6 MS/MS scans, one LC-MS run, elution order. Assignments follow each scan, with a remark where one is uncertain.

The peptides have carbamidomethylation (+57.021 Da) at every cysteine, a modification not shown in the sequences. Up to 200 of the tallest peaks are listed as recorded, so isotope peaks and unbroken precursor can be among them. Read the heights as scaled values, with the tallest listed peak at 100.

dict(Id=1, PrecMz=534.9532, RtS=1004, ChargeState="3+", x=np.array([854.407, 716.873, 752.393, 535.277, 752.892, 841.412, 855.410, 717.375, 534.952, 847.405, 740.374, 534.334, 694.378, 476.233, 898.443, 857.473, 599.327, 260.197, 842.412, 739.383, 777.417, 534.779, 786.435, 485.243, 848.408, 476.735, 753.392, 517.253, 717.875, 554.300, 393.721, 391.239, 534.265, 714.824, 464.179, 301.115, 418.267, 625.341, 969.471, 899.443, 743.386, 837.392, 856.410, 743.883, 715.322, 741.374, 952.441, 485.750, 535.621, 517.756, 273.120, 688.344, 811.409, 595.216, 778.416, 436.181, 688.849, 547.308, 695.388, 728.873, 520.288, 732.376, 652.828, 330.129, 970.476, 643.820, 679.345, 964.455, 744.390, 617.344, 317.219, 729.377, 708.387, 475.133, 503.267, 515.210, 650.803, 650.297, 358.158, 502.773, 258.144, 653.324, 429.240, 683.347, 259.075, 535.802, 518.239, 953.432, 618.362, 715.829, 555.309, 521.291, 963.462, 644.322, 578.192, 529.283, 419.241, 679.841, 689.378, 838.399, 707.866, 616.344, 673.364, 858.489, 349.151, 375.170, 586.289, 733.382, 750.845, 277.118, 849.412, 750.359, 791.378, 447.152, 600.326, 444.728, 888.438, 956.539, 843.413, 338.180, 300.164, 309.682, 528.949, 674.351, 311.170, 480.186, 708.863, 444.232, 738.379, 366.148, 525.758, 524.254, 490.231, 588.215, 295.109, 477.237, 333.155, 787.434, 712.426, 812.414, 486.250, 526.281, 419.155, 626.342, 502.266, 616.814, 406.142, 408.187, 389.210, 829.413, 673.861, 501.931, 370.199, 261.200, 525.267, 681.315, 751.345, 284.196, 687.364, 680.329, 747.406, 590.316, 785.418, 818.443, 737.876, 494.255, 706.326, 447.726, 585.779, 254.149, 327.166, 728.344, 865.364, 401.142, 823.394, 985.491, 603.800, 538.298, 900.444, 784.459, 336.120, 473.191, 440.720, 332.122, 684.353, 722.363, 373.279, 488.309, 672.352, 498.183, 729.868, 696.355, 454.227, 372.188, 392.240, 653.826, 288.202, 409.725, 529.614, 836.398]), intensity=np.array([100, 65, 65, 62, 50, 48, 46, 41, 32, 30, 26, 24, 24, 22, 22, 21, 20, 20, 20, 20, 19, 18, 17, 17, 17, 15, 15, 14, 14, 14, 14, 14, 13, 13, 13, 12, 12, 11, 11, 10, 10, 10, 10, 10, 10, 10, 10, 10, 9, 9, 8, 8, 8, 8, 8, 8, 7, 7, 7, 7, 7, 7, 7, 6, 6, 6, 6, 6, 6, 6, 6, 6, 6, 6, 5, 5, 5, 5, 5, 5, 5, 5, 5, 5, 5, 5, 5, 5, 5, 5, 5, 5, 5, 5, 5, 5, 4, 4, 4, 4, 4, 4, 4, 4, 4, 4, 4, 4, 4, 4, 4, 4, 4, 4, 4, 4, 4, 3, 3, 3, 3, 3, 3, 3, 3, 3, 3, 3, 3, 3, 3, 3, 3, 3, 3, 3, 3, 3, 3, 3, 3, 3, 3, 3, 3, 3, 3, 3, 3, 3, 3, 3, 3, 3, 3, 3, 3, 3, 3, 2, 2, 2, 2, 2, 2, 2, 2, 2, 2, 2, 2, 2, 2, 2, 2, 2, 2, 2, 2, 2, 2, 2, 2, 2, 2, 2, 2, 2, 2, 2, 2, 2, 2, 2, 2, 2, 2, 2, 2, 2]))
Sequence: VASIREEAESRLDK (fairly confident, 90%)
Fragment annotation: 618.362 y5, 309.682 y5 2+, 747.406 y6, 818.443 y7, 409.725 y7 2+, 616.814 y10 2+, 673.364 y11 2+, 716.873 y12 2+, 752.393 y13 2+, 501.931 y13 3+, 258.144 b3, 785.418 b7, 985.491 b9, 728.873 b13 2+, 707.866 y12-H2O 2+, 743.386 y13-H2O 2+, 528.949 precursor-H2O 3+, 529.283 precursor-NH3 3+, 534.952 precursor 3+, 502.266 y13 3+ M+1, 529.614 precursor-NH3 3+ M+1, 673.861 y11 2+ M+1, 717.375 y12 2+ M+1, 717.875 y12 2+ M+2, 729.377 b13 2+ M+1, 743.883 y13-H2O 2+ M+1, 744.390 y13-H2O 2+ M+2, 752.892 y13 2+ M+1, 753.392 y13 2+ M+2
Likely also present: IVAPVDGTIGK/2 at m/z 535.32, with 284.196 b3, 317.219 y3, 418.267 y4, 590.316 y6, 689.378 y7, 786.435 y8, 857.473 y9, 956.539 y10

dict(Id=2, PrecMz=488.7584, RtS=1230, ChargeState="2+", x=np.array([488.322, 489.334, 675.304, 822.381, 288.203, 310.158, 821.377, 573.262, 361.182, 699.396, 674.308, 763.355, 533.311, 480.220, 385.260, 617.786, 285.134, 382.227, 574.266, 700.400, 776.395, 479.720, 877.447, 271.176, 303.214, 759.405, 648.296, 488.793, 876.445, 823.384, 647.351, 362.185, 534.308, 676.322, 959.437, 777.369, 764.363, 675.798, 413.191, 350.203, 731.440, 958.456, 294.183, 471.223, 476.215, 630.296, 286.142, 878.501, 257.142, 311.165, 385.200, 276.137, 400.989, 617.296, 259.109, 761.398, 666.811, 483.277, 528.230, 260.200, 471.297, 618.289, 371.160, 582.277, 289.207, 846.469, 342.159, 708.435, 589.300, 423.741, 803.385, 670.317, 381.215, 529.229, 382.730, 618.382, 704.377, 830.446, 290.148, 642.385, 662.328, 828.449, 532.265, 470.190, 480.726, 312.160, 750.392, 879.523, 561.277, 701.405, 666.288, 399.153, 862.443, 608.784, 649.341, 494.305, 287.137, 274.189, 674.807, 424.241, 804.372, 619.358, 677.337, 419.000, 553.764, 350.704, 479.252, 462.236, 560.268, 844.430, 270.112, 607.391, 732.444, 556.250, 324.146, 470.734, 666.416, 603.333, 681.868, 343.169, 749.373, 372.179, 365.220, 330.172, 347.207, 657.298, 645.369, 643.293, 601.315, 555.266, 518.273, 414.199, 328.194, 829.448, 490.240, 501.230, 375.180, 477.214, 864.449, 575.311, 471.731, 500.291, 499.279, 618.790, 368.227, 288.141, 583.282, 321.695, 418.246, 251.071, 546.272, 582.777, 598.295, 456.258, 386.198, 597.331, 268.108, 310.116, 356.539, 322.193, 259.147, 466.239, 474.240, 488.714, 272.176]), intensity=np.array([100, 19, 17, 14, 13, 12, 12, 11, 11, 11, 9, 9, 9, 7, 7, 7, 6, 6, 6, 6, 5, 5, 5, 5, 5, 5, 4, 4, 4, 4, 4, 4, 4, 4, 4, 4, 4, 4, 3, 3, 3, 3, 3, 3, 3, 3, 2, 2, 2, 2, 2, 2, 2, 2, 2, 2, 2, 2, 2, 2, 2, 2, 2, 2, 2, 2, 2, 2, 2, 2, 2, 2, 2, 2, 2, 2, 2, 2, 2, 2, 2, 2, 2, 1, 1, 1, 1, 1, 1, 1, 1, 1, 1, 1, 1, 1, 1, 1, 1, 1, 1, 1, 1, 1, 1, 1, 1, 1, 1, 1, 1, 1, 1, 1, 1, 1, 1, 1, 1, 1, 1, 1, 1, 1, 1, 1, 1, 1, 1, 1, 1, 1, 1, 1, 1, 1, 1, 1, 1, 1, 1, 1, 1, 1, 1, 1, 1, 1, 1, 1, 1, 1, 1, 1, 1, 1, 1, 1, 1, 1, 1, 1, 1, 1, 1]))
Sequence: VTEFDPLR (fairly confident, 90%)
Fragment annotation: 288.203 y2, 385.260 y3, 647.351 y5, 776.395 y6, 877.447 y7, 271.176 y2-NH3, 368.227 y3-NH3, 312.160 b3-H2O, 272.176 y2-NH3 M+1, 289.207 y2 M+1
Likely also present: LDAGFHFTPDEGR/3 at m/z 487.90, with 361.182 y3, 573.262 y5, 674.308 y6, 821.377 y7

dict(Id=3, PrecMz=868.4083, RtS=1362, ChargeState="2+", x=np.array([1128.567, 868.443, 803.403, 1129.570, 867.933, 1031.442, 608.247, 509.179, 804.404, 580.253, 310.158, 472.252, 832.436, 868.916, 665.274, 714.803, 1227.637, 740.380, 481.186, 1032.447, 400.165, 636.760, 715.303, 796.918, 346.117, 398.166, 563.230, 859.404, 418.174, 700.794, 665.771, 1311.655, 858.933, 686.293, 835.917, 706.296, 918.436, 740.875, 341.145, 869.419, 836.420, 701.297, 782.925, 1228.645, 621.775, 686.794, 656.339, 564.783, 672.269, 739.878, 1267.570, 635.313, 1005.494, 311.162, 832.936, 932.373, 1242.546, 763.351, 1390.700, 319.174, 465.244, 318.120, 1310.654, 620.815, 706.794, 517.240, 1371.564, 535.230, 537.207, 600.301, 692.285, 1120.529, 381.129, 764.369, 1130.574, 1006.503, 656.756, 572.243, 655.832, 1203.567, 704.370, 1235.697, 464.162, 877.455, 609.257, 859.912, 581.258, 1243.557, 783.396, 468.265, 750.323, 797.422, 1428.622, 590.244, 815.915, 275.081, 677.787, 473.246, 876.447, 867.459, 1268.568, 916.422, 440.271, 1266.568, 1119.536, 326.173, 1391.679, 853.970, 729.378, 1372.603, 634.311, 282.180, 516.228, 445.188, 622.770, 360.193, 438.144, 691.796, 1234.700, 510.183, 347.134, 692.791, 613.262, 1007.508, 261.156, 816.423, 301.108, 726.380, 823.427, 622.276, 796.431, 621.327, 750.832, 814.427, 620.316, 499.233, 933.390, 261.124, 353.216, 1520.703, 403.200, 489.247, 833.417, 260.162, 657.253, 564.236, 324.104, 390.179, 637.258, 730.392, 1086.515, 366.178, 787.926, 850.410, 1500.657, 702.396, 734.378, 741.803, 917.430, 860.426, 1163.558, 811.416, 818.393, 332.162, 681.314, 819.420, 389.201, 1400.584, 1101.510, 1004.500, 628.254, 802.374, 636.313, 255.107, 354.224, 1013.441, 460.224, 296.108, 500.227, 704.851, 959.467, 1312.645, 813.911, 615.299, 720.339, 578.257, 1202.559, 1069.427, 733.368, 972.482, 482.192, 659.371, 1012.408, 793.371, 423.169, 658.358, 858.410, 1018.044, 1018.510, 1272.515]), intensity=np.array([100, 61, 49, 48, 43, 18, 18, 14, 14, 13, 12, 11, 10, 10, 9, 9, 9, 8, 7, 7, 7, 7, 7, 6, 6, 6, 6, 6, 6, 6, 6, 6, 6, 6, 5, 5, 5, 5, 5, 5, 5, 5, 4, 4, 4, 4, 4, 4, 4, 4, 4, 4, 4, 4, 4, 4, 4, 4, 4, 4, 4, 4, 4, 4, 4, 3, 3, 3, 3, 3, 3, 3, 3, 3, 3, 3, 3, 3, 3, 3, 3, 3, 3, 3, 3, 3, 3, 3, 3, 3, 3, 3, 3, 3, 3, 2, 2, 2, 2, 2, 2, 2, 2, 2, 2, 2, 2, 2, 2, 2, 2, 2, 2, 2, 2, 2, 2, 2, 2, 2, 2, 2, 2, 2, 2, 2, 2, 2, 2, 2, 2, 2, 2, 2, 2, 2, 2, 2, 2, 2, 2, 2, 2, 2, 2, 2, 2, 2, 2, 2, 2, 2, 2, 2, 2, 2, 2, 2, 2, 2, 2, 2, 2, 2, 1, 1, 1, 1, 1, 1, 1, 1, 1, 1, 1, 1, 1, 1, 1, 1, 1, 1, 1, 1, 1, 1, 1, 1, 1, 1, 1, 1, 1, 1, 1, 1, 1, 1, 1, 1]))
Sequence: AGGCYVPLDPAYPAER (fairly confident, 90%)
Fragment annotation: 472.252 y4, 635.313 y5, 803.403 y7, 918.436 y8, 1128.567 y10, 564.783 y10 2+, 1227.637 y11, 1390.700 y12, 346.117 b4, 509.179 b5, 608.247 b6, 818.393 b8, 1101.510 b11, 590.244 b6-H2O, 318.120 a4, 481.186 a5, 580.253 a6, 859.404 precursor-H2O 2+, 275.081 internal GGC, 332.162 internal PAY, 360.193 internal YVP, 403.200 internal AYPA, 423.169 internal CYV, 438.144 internal GGCY, 482.192 a5 M+1, 510.183 b5 M+1, 581.258 a6 M+1, 636.313 y5 M+1, 804.404 y7 M+1, 859.912 precursor-H2O 2+ M+1, 1129.570 y10 M+1, 1130.574 y10 M+2, 1228.645 y11 M+1

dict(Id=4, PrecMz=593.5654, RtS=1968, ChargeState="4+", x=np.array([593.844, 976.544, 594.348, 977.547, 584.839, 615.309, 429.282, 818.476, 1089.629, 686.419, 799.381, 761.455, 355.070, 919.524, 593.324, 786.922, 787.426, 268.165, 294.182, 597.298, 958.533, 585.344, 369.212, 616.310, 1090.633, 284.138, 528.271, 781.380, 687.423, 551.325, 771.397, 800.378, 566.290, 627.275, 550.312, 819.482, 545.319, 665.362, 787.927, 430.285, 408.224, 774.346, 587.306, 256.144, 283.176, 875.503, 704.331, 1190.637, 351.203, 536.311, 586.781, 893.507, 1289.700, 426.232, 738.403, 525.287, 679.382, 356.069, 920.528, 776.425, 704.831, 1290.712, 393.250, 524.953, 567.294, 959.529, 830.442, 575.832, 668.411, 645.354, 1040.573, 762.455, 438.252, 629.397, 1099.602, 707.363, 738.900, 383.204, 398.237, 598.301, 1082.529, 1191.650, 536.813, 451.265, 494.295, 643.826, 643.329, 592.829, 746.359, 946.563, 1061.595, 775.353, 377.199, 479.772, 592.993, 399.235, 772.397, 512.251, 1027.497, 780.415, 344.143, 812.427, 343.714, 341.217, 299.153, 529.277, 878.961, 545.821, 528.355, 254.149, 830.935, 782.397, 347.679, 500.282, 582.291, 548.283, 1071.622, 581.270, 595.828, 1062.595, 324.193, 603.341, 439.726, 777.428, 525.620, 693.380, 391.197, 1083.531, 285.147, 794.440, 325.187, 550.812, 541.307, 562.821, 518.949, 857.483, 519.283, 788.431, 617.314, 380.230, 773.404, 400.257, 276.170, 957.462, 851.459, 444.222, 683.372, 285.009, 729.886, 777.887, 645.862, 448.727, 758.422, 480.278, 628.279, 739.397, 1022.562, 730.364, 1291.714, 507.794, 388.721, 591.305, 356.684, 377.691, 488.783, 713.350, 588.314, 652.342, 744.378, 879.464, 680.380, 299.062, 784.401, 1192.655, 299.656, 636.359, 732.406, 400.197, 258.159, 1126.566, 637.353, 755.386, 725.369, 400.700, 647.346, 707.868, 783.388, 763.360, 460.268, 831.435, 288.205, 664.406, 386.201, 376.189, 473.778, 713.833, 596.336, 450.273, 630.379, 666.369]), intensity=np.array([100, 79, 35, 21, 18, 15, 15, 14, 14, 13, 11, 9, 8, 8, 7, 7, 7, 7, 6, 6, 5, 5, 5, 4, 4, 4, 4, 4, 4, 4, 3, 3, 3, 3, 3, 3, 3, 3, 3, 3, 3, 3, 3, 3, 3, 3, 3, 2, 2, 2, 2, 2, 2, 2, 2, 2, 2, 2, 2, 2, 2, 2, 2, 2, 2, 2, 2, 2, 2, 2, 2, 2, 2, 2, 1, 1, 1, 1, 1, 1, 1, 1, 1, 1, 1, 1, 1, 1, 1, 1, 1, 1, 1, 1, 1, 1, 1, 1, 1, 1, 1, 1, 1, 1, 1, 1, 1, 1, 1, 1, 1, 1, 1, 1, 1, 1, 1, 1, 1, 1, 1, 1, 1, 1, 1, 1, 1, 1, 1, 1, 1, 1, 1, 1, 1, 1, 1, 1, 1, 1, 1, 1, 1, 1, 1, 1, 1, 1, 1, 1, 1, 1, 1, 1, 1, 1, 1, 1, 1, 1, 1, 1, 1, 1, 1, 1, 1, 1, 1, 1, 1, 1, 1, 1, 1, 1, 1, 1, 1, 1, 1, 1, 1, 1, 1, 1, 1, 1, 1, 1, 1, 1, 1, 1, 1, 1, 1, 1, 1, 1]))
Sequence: RLEESPSPWVEDFLGTVPGKK (confident, 99%)
Fragment annotation: 429.282 y4, 528.355 y5, 629.397 y6, 686.419 y7, 343.714 y7 2+, 400.257 y8 2+, 946.563 y9, 1061.595 y10, 1190.637 y11, 595.828 y11 2+, 1289.700 y12, 645.354 y12 2+, 738.403 y13 2+, 786.922 y14 2+, 524.953 y14 3+, 830.442 y15 2+, 878.961 y16 2+, 399.235 b3, 528.271 b4, 615.309 b5, 356.684 b6 2+, 799.381 b7, 400.197 b7 2+, 448.727 b8 2+, 1082.529 b9, 591.305 b10 2+, 668.411 y7-H2O, 587.306 y11-NH3 2+, 636.359 y12-H2O 2+, 729.886 y13-NH3 2+, 597.298 b5-H2O, 299.153 b5-H2O 2+, 347.679 b6-H2O 2+, 781.380 b7-H2O, 391.197 b7-H2O 2+, 439.726 b8-H2O 2+, 582.291 b10-H2O 2+, 704.331 b12-H2O 2+, 500.282 a4, 771.397 a7, 254.149 internal VPG, 283.176 internal PGK, 344.143 internal VED, 376.189 internal DFL, 512.251 internal PWVE, 567.294 internal PSPWV, 627.275 internal PWVED, 774.346 internal PWVEDF, 299.656 b5-H2O 2+ M+1, 400.700 b7 2+ M+1, 430.285 y4 M+1, 525.287 y14 3+ M+1, 525.620 y14 3+ M+2, 529.277 b4 M+1, 598.301 b5-H2O M+1, 616.310 b5 M+1, 617.314 b5 M+2, 628.279 internal PWVED M+1, 687.423 y7 M+1, 704.831 b12-H2O 2+ M+1, 738.900 y13 2+ M+1, 739.397 y13 2+ M+2, 772.397 a7 M+1, 773.404 a7 M+2, 775.353 internal PWVEDF M+1, 787.426 y14 2+ M+1, 787.927 y14 2+ M+2, 788.431 y14 2+ M+3, 800.378 b7 M+1, 879.464 y16 2+ M+1, 1062.595 y10 M+1, 1083.531 b9 M+1, 1191.650 y11 M+1, 1192.655 y11 M+2, 1290.712 y12 M+1, 1291.714 y12 M+2

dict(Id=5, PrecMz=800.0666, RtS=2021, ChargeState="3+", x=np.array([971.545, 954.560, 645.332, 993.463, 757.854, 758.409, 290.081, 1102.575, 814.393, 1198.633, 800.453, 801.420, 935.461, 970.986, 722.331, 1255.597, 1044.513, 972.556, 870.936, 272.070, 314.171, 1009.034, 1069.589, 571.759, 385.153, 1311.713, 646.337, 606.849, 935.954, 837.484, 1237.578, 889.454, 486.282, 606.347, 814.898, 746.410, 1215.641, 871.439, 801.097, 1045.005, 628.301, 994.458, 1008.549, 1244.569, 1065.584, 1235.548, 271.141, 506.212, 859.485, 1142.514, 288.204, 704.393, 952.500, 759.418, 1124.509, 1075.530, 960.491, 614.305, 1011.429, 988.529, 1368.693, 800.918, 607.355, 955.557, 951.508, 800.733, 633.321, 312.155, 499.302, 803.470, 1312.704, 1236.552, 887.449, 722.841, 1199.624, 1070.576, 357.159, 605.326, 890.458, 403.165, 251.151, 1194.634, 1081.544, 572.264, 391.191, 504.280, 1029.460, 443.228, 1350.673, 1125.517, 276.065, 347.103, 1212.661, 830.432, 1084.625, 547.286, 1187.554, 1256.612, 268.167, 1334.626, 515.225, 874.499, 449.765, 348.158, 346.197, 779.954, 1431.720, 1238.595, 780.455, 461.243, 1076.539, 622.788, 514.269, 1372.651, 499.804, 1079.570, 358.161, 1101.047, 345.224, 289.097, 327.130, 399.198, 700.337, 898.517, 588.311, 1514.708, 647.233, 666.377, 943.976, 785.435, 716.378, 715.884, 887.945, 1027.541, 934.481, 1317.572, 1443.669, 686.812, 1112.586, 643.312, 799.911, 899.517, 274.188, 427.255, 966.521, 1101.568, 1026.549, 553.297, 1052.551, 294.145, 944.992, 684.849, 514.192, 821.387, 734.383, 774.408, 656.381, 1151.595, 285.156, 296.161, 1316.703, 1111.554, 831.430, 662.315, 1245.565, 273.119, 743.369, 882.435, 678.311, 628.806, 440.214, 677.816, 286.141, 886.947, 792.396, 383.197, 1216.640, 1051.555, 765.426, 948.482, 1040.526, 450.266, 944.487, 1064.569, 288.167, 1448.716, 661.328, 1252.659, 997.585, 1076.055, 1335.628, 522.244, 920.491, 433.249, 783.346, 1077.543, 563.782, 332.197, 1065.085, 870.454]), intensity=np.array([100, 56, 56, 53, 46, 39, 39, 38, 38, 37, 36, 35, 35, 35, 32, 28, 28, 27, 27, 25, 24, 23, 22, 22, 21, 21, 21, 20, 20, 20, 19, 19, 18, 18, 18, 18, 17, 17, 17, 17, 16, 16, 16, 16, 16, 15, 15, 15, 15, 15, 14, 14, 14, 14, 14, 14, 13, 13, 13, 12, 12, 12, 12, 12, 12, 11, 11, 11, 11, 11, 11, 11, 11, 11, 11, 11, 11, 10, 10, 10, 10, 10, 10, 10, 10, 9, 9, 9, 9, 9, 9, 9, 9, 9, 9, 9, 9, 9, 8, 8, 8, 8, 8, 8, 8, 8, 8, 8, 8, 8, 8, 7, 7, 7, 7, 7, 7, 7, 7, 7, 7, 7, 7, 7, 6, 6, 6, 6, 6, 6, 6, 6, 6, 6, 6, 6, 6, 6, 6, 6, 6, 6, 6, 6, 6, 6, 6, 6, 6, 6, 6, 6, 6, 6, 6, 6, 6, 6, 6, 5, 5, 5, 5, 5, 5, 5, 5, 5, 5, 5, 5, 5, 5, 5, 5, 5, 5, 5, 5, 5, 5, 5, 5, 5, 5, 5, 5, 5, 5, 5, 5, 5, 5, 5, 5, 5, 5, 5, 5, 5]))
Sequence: GNVQPDNILLVCDAMIGQDAVR (fairly confident, 90%)
Fragment annotation: 274.188 y2, 345.224 y3, 588.311 y5, 645.332 y6, 758.409 y7, 889.454 y8, 960.491 y9, 1075.530 y10, 1235.548 y11, 1334.626 y12, 271.141 b3, 399.198 b4, 1064.569 b10, 443.228 y4-NH3, 286.141 y5-NH3 2+, 628.301 y6-NH3, 821.387 b8-NH3, 646.337 y6 M+1, 759.418 y7 M+1, 890.458 y8 M+1, 1076.539 y10 M+1, 1077.543 y10 M+2, 1236.552 y11 M+1, 1335.628 y12 M+1
Likely also present: ECIEDPERLLLDV/2 at m/z 800.89, with 290.081 b2, 346.197 y3, 403.165 b3, 647.233 b5, 954.560 y8, 1069.589 y9, 1142.514 b9, 1198.633 y10, 1255.597 b10, 1311.713 y11

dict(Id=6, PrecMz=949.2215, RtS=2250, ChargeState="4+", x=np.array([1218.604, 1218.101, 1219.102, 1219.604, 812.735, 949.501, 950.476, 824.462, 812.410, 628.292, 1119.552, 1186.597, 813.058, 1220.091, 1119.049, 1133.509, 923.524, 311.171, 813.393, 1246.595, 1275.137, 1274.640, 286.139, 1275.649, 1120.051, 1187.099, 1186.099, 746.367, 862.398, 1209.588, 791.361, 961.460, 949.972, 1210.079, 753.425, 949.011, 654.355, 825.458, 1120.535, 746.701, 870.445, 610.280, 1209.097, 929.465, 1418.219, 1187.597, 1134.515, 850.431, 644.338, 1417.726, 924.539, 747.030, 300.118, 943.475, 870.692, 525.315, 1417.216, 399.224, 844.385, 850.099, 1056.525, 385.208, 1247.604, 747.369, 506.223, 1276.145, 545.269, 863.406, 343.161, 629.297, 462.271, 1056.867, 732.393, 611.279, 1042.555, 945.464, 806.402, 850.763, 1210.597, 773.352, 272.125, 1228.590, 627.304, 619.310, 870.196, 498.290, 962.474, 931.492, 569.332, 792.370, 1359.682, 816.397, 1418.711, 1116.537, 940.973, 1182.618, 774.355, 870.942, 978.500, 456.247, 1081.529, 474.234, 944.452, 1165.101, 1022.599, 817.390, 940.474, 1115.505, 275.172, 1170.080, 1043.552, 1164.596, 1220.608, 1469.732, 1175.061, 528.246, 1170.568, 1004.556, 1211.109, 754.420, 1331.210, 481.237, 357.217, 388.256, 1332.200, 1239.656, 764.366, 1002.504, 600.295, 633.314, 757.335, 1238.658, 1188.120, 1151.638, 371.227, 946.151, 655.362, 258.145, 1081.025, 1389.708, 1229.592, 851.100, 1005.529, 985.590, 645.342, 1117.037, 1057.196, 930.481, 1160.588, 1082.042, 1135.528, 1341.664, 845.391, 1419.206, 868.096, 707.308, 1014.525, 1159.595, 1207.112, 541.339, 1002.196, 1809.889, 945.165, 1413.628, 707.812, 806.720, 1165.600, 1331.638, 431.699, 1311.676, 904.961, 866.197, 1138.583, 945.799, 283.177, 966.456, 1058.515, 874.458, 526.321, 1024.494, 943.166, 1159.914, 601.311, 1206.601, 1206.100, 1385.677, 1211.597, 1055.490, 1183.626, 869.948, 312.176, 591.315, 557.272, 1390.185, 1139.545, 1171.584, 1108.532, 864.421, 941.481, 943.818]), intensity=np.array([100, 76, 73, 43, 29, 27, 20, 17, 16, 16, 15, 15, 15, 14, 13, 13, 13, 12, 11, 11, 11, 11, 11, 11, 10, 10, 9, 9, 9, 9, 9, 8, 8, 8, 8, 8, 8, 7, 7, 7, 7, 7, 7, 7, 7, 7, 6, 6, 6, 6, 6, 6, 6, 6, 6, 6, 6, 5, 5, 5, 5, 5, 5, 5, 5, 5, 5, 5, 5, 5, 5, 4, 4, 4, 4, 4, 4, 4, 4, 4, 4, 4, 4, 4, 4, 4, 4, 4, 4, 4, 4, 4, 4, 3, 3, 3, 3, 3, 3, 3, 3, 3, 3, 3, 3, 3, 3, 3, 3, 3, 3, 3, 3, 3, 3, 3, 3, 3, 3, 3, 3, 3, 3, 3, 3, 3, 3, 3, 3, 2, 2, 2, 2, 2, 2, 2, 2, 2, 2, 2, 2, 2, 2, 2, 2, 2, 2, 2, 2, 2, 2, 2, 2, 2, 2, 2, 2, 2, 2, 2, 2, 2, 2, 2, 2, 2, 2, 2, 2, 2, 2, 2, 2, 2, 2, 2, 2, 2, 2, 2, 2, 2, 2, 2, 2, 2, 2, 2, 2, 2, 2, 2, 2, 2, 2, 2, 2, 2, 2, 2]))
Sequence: TSEPNVYAVGDIIPTPM(+15.99)LAHMASAECVVAVEHIAGK (tentative, 60%) or TSEPNVYAVGDIIPTPMLAHM(+15.99)ASAECVVAVEHIAGK (doubtful, 35%)
These differ only in where the modification sits.
Fragment annotation, assuming the first: 275.172 y3, 388.256 y4, 525.315 y5, 654.355 y6, 753.425 y7, 824.462 y8, 923.524 y9, 462.271 y9 2+, 1022.599 y10, 1182.618 y11, 1311.676 y12, 1469.732 y14, 904.961 y17 2+, 940.474 y18 2+, 627.304 y18 3+, 1119.049 y21 2+, 746.367 y21 3+, 1218.101 y23 2+, 812.410 y23 3+, 1274.640 y24 2+, 850.099 y24 3+, 1417.216 y27 2+, 1159.595 y33 3+, 628.292 b6, 791.361 b7, 862.398 b8, 961.460 b9, 1133.509 b11, 1246.595 b12, 1359.682 b13, 258.145 y3-NH3, 371.227 y4-NH3, 1160.588 y22-H2O 2+, 1186.099 y23-CH4SO 2+, 1209.097 y23-H2O 2+, 300.118 b3-H2O, 610.280 b6-H2O, 773.352 b7-H2O, 844.385 b8-H2O, 944.452 b9-NH3, 1115.505 b11-H2O, 1228.590 b12-H2O, 1341.664 b13-H2O, 600.295 a6, 1218.604 a12, 272.125 internal VGD, 286.139 internal GDI, 311.171 internal PNV, 343.161 internal AVGD, 385.208 internal VGDI, 399.224 internal GDII, 474.234 internal PNVY, 545.269 internal PNVYA, 644.338 internal PNVYAV, 312.176 internal PNV M+1, 526.321 y5 M+1, 611.279 b6-H2O M+1, 629.297 b6 M+1, 645.342 internal PNVYAV M+1, 655.362 y6 M+1, 746.701 y21 3+ M+1, 747.030 y21 3+ M+2, 747.369 y21 3+ M+3, 774.355 b7-H2O M+1, 792.370 b7 M+1, 825.458 y8 M+1, 845.391 b8-H2O M+1, 850.431 y24 3+ M+1, 850.763 y24 3+ M+2, 851.100 y24 3+ M+3, 863.406 b8 M+1, 940.973 y18 2+ M+1, 941.481 y18 2+ M+2, 1119.552 y21 2+ M+1, 1120.051 y21 2+ M+2, 1134.515 b11 M+1, 1135.528 b11 M+2, 1183.626 y11 M+1, 1186.597 y23-CH4SO 2+ M+1, 1187.099 y23-CH4SO 2+ M+2, 1187.597 y23-CH4SO 2+ M+3, 1209.588 y23-H2O 2+ M+1, 1219.604 a12 M+1, 1220.608 a12 M+2, 1229.592 b12-H2O M+1, 1247.604 b12 M+1, 1275.137 y24 2+ M+1, 1275.649 y24 2+ M+2, 1276.145 y24 2+ M+3, 1417.726 y27 2+ M+1, 1418.219 y27 2+ M+2, 1418.711 y27 2+ M+3

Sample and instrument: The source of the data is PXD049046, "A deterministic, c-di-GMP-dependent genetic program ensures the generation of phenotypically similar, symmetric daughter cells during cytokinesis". Species of origin: Myxococcus xanthus. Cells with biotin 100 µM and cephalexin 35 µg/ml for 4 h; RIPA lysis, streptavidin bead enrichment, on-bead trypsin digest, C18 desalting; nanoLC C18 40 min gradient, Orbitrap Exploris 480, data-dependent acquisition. Sample conditions: material: cells; treatment: biotin 100 µM and cephalexin 35 µg/ml; time: 4 h; medium: 1% CTT liquid medium; extract: streptavidin enrichment of biotinylated proteins, on-bead tryptic digest. Proteins were digested with trypsin. Note that the data were acquired on Orbitrap Exploris 480 with HCD fragmentation.